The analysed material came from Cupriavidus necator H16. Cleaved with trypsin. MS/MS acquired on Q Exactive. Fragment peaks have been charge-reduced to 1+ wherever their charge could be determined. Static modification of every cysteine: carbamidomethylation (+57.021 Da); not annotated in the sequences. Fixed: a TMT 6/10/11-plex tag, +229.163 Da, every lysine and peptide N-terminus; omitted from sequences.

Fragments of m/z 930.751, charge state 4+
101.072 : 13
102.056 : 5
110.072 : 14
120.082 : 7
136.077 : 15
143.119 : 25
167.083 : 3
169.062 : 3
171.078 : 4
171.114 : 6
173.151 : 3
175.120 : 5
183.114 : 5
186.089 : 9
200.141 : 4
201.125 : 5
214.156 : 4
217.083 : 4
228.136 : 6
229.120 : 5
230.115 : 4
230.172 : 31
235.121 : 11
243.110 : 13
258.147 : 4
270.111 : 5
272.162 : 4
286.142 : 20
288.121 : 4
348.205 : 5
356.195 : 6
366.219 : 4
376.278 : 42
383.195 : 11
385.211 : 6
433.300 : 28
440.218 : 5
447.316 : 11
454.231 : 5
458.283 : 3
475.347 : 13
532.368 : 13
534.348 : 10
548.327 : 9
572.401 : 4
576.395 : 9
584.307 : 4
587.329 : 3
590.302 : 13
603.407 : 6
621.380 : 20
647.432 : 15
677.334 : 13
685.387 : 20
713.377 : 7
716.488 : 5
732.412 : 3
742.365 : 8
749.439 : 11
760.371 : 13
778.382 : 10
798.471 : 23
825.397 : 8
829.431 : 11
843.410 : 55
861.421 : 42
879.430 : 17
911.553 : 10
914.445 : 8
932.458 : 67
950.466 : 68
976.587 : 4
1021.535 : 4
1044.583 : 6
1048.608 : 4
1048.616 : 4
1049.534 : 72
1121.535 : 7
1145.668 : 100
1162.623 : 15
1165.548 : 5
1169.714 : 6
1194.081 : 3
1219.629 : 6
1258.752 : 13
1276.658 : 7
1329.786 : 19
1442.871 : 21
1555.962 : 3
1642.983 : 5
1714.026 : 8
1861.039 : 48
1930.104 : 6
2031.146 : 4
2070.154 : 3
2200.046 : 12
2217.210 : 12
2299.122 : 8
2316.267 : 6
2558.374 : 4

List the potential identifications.
SGSESTTAVLGGQVEGTSEASIIALPHILHDGK
ID confidence: confident

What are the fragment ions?
ion	m/z
y8+	1145.668
b9+	1049.534
b8+	950.466
b8-H2O+	932.458
y1+	376.278
b7-H2O+	861.421
intact tag	230.172
y2+	433.300
internal AV-CO	143.119
y5+	798.471
y11+	1442.871
y4+	685.387
internal VEG	286.142
y10+	1329.786
b7+	879.430
b10+	1162.623
imm. H	110.072
y9+	1258.752
b6-H2O+	760.371
internal GGQ	243.110
b4+	590.302
imm. Q	101.072
b5+	677.334
y19+	2217.210
internal PH	235.121
b6+	778.382
y6+	911.553
internal GQ	186.089
y3+	548.327
y14+	1714.026
b12+	1276.658
internal PHILHD	713.377
internal LGGQ	356.195
y16+	1930.104
internal QV	228.136
b11+	1219.629
internal AV	171.114
y20+	2316.267
y18++	1044.583
internal VE	229.120
imm. E	102.056
internal LPH	348.205
y13+	1642.983
internal SI	201.125
internal SI-H2O	183.114
internal EGT-H2O	270.111
a9+	1021.535
y23+	2558.374
y17+	2031.146
internal QV-CO	200.141
internal EGT	288.121
internal TAV	272.162
internal SE	217.083
y7+	1048.608
y18-H2O+	2070.154
y12+	1555.962

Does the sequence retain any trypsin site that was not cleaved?
No missed cleavages.

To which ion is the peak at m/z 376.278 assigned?
m/z 376.278: y1+, the last residue (K), charge 1+.